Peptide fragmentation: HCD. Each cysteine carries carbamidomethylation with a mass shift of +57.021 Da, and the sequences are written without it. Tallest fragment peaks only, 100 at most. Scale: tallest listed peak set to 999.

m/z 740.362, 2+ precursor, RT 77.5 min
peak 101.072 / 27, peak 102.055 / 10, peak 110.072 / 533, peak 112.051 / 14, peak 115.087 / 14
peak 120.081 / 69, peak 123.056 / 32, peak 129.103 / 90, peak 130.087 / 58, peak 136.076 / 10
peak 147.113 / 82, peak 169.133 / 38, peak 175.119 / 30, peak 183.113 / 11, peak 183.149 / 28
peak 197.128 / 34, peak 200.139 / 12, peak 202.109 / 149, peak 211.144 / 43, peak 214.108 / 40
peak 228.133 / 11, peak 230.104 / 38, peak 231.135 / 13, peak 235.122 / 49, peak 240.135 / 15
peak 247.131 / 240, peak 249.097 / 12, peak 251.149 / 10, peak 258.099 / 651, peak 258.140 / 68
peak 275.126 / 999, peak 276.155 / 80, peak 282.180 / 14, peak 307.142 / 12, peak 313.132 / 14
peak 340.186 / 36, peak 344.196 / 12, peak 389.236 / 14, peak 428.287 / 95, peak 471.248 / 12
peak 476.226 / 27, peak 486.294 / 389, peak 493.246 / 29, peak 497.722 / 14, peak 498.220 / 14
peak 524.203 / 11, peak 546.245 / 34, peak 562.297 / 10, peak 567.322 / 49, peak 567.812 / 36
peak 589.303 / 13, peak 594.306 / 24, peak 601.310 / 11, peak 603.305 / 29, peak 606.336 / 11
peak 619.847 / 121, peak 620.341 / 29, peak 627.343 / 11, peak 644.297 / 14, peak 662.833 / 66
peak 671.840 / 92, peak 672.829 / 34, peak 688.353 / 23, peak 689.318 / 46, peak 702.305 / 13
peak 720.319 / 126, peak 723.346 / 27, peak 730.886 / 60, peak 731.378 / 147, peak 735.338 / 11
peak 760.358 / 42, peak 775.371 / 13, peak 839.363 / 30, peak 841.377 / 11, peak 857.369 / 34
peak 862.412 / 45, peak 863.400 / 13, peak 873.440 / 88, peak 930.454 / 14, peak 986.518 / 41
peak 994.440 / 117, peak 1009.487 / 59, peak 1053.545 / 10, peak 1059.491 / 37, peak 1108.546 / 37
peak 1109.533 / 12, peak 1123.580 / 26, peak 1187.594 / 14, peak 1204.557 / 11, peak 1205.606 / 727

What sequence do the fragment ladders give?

The uncharged mass of the precursor at m/z 740.362 (2+) is 1478.709 Da.

y-ion series, C-terminus onward, starting at 19.018 (water plus a proton):
y1 147.113: +128.095 = K
y2 276.155: +129.042 = E
y3 389.236: +113.081 = L/I
y4 486.294: +97.058 = P
y5 601.310: +115.016 = D
y6 688.353: +87.043 = S
y7 775.371: +87.018 = S
y8 862.412: +87.041 = S
y9 1009.487: +147.075 = F
y10 1108.546: +99.059 = V
y11 1205.606: +97.060 = P
From the last y ion to the whole peptide (MH+): 274.11 = tentatively H + H

b ladder from the N-terminus, baseline proton = 1.007:
b2 275.126: +274.119 = tentatively H + H
b4 471.248: +196.122 = maybe P + V; order not shown
b? 994.440: +523.192 = residues left unassigned

That gives [gap 274.119]PVFSSSDPLEK; these steps do not settle the rest. Leu and Ile weigh the same, so both are written L.

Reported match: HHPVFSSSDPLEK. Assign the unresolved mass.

- HH: calculated 274.118, observed 274.119
Peptide mass: 1478.715 Da (calculated).

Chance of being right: 99%
Marked peaks: 147.113: y1 | 276.155: y2 | 389.236: y3 | 486.294: y4 | 601.310: y5 | 688.353: y6 | 775.371: y7 | 862.412: y8 | 1009.487: y9 | 1108.546: y10 | 1205.606: y11 | 603.305: y11++ | 671.840: y12++ | 275.126: b2 | 471.248: b4 | 994.440: b9 | 497.722: b9++ | 546.245: b10++ | 1204.557: b11 | 129.103: y1-H2O | 130.087: y1-NH3 | 258.140: y2-H2O | 1187.594: y11-H2O | 594.306: y11-H2O++ | 662.833: y12-H2O++ | 247.131: a2 | 169.133: int. PV-CO | 183.149: int. PL-CO | 197.128: int. PV | 211.144: int. PL | 340.186: int. PLE | 344.196: int. PVF | 102.055: immonium E | 110.072: immonium H | 120.081: immonium F | 498.220: b9++ 13C